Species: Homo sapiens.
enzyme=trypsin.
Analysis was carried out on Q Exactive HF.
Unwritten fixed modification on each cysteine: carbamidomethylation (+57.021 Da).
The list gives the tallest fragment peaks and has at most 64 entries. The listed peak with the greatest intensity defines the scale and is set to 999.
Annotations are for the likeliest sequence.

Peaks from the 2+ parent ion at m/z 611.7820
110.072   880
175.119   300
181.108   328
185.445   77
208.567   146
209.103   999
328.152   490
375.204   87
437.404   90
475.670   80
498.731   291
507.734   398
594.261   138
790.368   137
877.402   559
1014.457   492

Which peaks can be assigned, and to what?
  175.119 y1+ +R
  790.368 y7+
  877.402 y8+ +S
  1014.457 y9+ +H
  507.734 y9++
  209.103 b2+ +HA
  498.731 y9-H2O++
  328.152 b3-H2O+
  181.108 a2+
  110.072 imm H

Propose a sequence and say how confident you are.
* HAHSQSAEAER (99%)